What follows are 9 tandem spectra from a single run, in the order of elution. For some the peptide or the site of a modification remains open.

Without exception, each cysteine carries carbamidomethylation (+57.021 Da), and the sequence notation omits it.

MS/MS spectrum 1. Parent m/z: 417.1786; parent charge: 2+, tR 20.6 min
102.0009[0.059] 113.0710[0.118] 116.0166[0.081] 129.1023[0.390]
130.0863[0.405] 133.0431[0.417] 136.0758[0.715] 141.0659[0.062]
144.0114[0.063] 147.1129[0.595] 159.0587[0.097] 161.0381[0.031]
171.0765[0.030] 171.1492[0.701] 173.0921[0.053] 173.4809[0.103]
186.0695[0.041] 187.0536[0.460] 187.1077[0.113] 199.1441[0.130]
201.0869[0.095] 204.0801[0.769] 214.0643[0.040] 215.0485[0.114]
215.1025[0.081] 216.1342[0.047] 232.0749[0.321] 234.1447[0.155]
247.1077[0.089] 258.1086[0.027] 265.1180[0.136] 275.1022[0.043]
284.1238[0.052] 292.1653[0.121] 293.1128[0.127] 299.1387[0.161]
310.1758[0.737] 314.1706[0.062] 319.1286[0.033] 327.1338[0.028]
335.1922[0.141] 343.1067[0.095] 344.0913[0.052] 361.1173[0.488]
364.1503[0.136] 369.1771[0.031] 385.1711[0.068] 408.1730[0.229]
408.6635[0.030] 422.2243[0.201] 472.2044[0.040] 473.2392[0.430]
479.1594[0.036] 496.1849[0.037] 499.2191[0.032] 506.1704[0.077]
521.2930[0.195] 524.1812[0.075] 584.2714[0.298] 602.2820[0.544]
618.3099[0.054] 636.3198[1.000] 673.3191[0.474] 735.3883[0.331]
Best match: no confident match

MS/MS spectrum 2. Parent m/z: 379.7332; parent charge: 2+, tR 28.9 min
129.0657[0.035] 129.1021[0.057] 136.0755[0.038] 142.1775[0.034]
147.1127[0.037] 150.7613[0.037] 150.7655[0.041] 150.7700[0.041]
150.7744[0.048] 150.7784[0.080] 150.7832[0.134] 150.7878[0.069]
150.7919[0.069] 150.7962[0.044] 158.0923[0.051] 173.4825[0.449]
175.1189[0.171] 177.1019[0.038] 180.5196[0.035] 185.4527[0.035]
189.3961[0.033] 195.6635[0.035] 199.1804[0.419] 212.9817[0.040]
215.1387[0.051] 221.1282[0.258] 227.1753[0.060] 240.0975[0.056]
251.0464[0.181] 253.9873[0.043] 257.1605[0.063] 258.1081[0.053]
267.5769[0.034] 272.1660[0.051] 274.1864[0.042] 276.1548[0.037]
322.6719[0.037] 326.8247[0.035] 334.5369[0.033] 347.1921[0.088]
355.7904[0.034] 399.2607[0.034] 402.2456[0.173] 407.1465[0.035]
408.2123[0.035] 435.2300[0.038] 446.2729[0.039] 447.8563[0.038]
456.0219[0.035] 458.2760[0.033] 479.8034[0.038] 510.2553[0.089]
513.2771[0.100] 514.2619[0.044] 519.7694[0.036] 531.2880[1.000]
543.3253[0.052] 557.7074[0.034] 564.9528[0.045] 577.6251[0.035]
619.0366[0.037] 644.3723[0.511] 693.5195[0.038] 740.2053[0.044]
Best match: not identified

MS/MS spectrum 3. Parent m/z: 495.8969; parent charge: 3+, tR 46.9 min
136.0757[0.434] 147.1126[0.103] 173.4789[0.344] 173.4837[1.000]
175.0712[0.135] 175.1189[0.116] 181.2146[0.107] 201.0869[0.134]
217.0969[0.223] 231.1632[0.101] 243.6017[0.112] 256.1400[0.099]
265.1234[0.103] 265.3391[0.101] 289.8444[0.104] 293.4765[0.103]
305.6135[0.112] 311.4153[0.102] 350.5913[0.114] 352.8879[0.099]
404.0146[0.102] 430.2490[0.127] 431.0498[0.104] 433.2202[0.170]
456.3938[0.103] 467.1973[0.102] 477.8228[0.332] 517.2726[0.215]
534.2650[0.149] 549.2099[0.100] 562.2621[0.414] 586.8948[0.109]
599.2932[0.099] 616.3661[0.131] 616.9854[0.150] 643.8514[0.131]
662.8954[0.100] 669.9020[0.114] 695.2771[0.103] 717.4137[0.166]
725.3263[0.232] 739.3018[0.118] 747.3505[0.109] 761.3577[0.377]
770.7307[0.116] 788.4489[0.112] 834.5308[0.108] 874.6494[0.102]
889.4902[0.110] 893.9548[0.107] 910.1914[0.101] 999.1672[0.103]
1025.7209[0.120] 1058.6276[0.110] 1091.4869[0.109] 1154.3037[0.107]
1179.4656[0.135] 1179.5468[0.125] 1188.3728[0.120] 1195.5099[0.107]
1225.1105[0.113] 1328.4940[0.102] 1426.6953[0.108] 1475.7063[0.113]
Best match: unassigned

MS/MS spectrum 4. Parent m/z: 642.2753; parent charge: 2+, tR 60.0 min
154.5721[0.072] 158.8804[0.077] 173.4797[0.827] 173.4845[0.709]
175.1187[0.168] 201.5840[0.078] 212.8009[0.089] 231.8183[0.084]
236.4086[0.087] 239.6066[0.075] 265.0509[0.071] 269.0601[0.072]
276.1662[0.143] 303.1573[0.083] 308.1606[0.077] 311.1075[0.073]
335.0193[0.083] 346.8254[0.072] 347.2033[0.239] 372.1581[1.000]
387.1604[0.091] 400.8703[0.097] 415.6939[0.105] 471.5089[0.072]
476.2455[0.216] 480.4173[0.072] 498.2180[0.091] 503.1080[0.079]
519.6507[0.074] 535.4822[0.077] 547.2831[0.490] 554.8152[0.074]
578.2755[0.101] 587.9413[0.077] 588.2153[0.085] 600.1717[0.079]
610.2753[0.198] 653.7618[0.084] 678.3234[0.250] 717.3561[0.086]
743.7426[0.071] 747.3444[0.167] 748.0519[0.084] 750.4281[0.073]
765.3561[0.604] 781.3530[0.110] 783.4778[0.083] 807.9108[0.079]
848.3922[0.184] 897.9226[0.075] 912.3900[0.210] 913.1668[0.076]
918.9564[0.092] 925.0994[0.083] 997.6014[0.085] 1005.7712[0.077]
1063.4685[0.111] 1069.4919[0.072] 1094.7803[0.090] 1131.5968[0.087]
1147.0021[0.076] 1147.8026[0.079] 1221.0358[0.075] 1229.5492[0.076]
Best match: (pyro)-QLM(ox)M(ox)SMAEATR
Estimated probability: 99%
Cleavages seen: 8 of 10 | Order taken from the database: Q1-M3
Peak identities:
175.1187	y1
276.1662	y2
347.2033	y3
476.2455	y4
547.2831	y5
678.3234	y6
765.3561	y7
912.3900	y8
372.1581	b3
747.3444	y7-H2O
848.3922	y8-CH4SO
308.1606	b3-CH4SO
588.2153	b5-H2O
610.2753	precursor-CH4SO++

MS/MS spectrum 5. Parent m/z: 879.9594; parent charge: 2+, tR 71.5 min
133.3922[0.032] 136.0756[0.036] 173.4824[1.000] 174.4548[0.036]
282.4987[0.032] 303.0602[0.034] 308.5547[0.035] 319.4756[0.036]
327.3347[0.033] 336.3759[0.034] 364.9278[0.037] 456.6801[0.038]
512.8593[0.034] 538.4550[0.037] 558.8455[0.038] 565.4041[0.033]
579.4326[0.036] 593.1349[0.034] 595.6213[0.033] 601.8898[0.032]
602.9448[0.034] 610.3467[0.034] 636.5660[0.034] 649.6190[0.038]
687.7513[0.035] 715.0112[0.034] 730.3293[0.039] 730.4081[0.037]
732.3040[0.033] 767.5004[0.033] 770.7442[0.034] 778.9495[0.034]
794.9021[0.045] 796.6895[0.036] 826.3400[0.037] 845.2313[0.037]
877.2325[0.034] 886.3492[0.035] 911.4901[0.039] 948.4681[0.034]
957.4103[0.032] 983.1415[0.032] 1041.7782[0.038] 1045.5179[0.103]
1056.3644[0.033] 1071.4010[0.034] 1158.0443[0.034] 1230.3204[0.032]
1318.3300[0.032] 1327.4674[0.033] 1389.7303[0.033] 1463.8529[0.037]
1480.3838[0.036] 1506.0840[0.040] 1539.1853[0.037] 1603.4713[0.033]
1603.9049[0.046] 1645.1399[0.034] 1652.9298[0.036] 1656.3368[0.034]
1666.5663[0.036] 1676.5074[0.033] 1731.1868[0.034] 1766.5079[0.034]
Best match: unknown

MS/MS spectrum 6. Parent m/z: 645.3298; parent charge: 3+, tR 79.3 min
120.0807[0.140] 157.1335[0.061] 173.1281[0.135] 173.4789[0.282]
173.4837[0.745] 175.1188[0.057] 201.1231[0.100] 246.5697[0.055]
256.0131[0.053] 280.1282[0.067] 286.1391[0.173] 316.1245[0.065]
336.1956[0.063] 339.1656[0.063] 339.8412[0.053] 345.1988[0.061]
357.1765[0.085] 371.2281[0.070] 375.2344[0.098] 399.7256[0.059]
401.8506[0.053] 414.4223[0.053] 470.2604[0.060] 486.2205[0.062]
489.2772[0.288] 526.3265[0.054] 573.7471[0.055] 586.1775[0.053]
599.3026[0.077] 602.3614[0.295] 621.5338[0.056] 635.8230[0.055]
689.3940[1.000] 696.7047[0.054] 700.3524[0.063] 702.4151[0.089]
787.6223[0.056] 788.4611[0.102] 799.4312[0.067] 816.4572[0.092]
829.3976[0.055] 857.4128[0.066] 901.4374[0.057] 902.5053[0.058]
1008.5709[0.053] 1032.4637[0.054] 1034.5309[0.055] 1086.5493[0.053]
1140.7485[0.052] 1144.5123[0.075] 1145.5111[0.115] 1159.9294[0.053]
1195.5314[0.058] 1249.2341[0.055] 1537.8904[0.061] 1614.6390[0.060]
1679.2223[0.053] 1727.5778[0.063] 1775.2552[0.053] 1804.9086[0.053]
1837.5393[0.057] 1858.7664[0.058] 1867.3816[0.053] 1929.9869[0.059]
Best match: no confident match
Seems to contain ions of: IGDLAETEGSGNVSLNSIR/3 at m/z 644.66, with y1 175.1188, b3 286.1391, y3 375.2344, b5 470.2604, y4 489.2772, b6 599.3026, y5 602.3614, y6 689.3940, b7 700.3524, y7 788.4611, b8 829.3976, y8 902.5053, b12 1144.5123

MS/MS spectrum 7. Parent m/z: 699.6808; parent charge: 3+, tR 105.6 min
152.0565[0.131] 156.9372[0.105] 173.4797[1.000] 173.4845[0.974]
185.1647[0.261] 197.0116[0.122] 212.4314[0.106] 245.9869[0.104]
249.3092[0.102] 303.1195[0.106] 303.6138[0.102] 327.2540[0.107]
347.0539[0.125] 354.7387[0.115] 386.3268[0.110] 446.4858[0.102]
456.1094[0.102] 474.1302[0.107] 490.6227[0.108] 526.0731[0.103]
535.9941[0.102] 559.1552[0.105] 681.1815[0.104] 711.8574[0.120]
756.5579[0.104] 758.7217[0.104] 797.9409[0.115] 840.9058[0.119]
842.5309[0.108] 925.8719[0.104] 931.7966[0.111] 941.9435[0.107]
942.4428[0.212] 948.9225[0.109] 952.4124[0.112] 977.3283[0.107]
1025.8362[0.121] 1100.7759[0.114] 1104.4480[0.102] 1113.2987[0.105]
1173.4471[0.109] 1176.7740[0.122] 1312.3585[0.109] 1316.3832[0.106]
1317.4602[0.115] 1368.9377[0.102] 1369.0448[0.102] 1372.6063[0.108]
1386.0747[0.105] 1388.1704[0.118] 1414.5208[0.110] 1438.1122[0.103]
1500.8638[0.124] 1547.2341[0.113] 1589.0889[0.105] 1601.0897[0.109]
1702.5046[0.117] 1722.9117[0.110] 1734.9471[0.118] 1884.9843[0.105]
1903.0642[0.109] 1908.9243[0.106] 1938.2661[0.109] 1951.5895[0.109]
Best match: unknown

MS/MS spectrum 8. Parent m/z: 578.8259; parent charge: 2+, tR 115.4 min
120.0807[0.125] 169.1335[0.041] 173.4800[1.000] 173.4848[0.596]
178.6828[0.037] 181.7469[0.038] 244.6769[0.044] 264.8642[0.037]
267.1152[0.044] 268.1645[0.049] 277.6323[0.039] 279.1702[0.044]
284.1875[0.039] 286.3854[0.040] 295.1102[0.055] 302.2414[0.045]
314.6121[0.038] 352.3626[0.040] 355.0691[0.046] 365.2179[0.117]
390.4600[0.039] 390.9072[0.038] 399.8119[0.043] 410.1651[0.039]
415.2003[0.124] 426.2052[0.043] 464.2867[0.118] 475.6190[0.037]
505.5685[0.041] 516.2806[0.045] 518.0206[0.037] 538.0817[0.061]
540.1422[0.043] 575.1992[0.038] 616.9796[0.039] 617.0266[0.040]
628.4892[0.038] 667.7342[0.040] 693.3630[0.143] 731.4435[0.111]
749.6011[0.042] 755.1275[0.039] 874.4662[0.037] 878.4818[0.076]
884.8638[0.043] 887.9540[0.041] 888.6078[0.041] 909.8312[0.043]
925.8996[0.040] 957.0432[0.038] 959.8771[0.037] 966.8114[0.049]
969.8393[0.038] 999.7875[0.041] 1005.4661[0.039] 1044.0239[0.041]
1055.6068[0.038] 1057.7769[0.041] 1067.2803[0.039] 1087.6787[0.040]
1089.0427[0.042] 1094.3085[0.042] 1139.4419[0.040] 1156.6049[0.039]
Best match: not identified

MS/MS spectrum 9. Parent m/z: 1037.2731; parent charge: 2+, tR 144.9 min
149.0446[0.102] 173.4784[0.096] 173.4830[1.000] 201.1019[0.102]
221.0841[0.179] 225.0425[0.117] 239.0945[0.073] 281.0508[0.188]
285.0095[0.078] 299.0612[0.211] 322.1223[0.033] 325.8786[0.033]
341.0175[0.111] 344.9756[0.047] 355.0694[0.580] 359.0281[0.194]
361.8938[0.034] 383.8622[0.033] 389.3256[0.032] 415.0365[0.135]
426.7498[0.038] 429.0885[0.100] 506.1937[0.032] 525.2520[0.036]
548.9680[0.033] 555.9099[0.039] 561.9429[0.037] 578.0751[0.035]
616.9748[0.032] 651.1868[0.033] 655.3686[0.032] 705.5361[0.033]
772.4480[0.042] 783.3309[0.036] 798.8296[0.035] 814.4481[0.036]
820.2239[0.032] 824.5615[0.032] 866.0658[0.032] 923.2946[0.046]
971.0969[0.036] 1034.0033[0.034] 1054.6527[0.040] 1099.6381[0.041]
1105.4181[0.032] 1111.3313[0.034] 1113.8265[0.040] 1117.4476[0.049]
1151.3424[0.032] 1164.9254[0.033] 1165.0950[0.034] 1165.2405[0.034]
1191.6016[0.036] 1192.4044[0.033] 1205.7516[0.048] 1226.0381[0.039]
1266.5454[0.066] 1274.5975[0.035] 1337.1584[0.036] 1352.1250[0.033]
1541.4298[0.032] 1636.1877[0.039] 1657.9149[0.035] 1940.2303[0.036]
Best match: unidentified

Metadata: Organism(s): Chlamydomonas reinhardtii. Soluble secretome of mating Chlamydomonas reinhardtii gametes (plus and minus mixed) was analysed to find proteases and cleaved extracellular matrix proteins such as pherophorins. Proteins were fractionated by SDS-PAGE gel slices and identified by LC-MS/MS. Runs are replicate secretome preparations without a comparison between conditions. Sample details: material: soluble secretome of mating gametes; extract: SDS-PAGE gel slice, tryptic digest. The proteins underwent trypsin digestion. Instrument and fragmentation method: Orbitrap Fusion, HCD.